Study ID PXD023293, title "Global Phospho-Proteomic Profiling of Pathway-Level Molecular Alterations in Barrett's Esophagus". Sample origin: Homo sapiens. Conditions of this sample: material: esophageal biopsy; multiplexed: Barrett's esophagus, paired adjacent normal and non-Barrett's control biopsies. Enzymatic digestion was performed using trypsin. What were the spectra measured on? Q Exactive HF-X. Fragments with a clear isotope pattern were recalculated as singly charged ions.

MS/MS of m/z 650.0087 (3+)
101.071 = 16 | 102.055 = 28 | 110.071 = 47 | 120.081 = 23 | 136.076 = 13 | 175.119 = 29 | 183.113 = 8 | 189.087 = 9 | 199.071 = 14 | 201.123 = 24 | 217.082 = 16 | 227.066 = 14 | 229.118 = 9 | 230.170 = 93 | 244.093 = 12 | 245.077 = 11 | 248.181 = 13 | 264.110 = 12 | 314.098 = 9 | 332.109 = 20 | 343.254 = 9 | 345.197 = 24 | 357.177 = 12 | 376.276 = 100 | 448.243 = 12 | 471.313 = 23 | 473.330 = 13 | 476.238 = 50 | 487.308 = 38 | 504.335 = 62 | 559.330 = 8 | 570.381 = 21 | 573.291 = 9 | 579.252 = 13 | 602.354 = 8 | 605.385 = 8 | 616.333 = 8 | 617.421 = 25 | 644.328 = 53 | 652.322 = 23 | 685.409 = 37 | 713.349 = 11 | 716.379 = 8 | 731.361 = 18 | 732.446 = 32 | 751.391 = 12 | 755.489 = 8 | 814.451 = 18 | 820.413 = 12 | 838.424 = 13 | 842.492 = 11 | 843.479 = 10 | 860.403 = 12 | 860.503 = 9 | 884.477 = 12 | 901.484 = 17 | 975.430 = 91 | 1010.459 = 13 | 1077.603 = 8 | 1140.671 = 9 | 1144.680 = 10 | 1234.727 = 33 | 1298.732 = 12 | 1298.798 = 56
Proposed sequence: (tmt)-DMPASEDLQDLQK(tmt) (prob. 99%)
Modifications: a TMT 6/10/11-plex tag on the N-terminus and a TMT 6/10/11-plex tag on K13; Formula: C77[13C]8H140N18[15N]2O29S; Calculated mass: 1947.0025 Da; Intensity explained: 61%; Bonds covered: 12 of 12; Organism: Homo sapiens; Observed mass: 1947.004 Da; Order not fixed by the main ion series: none
Fragment ions: 101.071: Imm-Q, 102.055: Imm-E, 189.087: int(SE-28), 199.071: int(SE-18), 201.123: int(DL-28), 217.082: int(SE), 227.066: int(ED-18), 229.118: int(DL), 230.170: intact tag, 244.093: int(QD), 245.077: int(ED), 314.098: int(SED-18), 332.109: int(SED), 345.197: b_1, 357.177: int(DLQ), 376.276: y_1, 448.243: a_2, 476.238: b_2, 487.308: y_2-17, 504.335: y_2, 573.291: b_3, 616.333: a_4, 617.421: y_3, 644.328: b_4, 713.349: b_5-18, 731.361: b_5, 732.446: y_4, 842.492: y_5-18, 843.479: y_5-17, 860.403: b_6, 860.503: y_5, 975.430: b_7